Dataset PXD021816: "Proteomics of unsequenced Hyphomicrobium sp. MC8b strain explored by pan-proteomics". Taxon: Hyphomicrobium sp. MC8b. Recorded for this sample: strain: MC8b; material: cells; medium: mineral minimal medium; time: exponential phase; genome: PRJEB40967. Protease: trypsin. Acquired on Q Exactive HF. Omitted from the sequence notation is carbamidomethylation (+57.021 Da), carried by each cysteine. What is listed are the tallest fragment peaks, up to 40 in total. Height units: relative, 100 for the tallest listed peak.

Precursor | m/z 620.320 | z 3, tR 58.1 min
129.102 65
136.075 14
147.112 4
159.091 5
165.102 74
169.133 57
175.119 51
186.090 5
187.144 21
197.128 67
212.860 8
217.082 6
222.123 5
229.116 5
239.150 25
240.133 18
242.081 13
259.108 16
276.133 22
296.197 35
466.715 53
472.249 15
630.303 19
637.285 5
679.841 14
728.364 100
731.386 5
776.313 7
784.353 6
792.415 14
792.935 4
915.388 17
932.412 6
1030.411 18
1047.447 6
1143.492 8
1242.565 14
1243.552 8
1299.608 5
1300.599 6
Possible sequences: {"FQKPVVIDMFCYRR": 0.99}
Monoisotopic mass: 1857.9382 Da
Share of listed intensity explained: 62%
Measured neutral mass: 1857.938 Da
Peak annotations: 136.075 Imm-Y; 169.133 int(PV-28); 175.119 y1; 197.128 int(PV); 229.116 int(ID); 259.108 b2-17; 276.133 b2; 296.197 int(PVV); 466.715 y6^2; 630.303 y9^2; 637.285 y4-17; 679.841 y10^2; 728.364 y11^2; 784.353 y5-17; 792.415 y12^2; 915.388 y6-17; 932.412 y6; 1047.447 y7; 1242.565 y9-17